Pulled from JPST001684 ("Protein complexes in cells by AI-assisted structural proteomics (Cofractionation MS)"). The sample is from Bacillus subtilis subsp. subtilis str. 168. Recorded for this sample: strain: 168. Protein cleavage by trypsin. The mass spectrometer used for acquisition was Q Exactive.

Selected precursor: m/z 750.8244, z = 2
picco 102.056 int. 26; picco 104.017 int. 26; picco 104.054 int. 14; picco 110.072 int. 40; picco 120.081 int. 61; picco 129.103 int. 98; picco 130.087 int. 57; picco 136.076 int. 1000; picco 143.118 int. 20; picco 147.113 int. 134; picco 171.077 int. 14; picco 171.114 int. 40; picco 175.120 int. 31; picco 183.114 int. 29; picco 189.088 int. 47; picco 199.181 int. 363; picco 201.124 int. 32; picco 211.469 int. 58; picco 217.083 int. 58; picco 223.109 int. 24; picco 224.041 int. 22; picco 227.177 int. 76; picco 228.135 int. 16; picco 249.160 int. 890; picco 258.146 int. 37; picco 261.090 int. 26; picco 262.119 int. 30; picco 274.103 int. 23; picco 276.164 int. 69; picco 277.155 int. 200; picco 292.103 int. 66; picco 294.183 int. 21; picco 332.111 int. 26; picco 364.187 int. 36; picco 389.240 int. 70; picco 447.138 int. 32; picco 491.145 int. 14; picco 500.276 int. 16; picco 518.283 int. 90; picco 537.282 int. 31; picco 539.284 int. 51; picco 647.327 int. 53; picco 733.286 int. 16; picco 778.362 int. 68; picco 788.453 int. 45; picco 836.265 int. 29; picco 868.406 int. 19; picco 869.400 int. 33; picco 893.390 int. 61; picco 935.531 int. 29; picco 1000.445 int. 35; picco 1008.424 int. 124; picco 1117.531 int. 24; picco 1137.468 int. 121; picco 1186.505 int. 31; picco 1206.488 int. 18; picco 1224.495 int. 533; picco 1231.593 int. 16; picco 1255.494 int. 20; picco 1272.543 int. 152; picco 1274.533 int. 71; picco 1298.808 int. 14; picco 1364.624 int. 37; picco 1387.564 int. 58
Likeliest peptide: LYSEDDMEELEK
Match probability: 0.99
Chemical formula: C63H97N13O27S
Monoisotopic mass: 1499.6338 Da
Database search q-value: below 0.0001
Protein match: HTH-type transcriptional regulator YfmP (yfmP, O06474)
Residues: 41-52
Precursor neutral mass: 1499.634 Da
Order not fixed by the main ion series: L10-E11
Peak labels:
picco 102.056 int. 26 imm(E); picco 104.017 int. 26 unknown; picco 104.054 int. 14 imm(M); picco 110.072 int. 40 unknown; picco 120.081 int. 61 unknown; picco 129.103 int. 98 y1-H2O; picco 130.087 int. 57 y1-NH3; picco 136.076 int. 1000 imm(Y); picco 143.118 int. 20 unknown; picco 147.113 int. 134 y1; picco 171.077 int. 14 unknown; picco 171.114 int. 40 unknown; picco 175.120 int. 31 unknown; picco 183.114 int. 29 unknown; picco 189.088 int. 47 int(SE-CO); picco 199.181 int. 363 unknown; picco 201.124 int. 32 unknown; picco 211.469 int. 58 unknown; picco 217.083 int. 58 int(SE); picco 223.109 int. 24 unknown; picco 224.041 int. 22 unknown; picco 227.177 int. 76 unknown; picco 228.135 int. 16 unknown; picco 249.160 int. 890 a2; picco 258.146 int. 37 y2-H2O; picco 261.090 int. 26 int(ME); picco 262.119 int. 30 unknown; picco 274.103 int. 23 unknown; picco 276.164 int. 69 unknown; picco 277.155 int. 200 b2; picco 292.103 int. 66 unknown; picco 294.183 int. 21 unknown; picco 332.111 int. 26 int(SED); picco 364.187 int. 36 b3; picco 389.240 int. 70 y3; picco 447.138 int. 32 int(SEDD); picco 491.145 int. 14 int(EDDM); picco 500.276 int. 16 y4-H2O; picco 518.283 int. 90 y4; picco 537.282 int. 31 unknown; picco 539.284 int. 51 unknown; picco 647.327 int. 53 y5; picco 733.286 int. 16 unknown; picco 778.362 int. 68 y6; picco 788.453 int. 45 unknown; picco 836.265 int. 29 unknown; picco 868.406 int. 19 unknown; picco 869.400 int. 33 unknown; picco 893.390 int. 61 y7; picco 935.531 int. 29 unknown; picco 1000.445 int. 35 unknown; picco 1008.424 int. 124 y8; picco 1117.531 int. 24 unknown; picco 1137.468 int. 121 y9; picco 1186.505 int. 31 unknown; picco 1206.488 int. 18 y10-H2O; picco 1224.495 int. 533 y10; picco 1231.593 int. 16 unknown; picco 1255.494 int. 20 unknown; picco 1272.543 int. 152 unknown; picco 1274.533 int. 71 unknown; picco 1298.808 int. 14 unknown; picco 1364.624 int. 37 unknown; picco 1387.564 int. 58 y11